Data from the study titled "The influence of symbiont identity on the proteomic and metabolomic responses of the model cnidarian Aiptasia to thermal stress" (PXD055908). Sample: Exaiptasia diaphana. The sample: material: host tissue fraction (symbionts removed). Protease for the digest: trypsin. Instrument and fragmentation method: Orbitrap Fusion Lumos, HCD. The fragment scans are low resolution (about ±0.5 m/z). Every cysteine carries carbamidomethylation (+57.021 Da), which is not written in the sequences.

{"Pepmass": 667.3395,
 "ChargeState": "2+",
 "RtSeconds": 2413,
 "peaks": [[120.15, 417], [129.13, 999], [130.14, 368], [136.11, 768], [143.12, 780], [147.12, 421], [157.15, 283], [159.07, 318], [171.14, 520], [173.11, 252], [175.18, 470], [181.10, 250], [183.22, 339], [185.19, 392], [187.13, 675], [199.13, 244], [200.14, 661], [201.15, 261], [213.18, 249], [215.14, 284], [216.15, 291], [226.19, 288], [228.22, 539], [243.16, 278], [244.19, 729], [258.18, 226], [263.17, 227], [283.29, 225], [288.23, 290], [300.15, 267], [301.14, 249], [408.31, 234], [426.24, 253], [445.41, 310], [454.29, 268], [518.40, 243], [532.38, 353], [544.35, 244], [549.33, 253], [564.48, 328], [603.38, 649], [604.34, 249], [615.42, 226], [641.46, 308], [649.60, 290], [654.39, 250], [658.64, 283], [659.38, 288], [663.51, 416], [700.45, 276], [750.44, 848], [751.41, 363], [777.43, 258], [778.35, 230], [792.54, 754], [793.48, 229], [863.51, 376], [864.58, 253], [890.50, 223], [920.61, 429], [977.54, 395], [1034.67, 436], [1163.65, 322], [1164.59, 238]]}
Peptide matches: {"GIGENLFASSNPK": "99%"}
Modified residues: none
Calculated monoisotopic mass: 1332.6674 Da
Explained intensity: 43%
Cleavages seen: 10 of 12
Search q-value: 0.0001
Protein: ShKT domain-containing protein (A0A913YYV5)
Protein positions: 638-650
Observed mass: 1332.664 Da
Residues whose order the peaks leave open: G1-I2, S10-N11
Annotation: 147.12: y1, 244.19: y2, 445.41: y4, 532.38: y5, 603.38: y6, 750.44: y7, 863.51: y8, 977.54: y9, 1163.65: y11, 171.14: b2, 228.22: b3, 129.13: y1-18, 226.19: y2-18, 454.29: b5-17, 143.12: a2, 200.14: a3, 658.64: p-18^2, 120.15: imm F, 604.34: y6 iso1, 751.41: y7 iso1, 864.58: y8 iso1, 1164.59: y11 iso1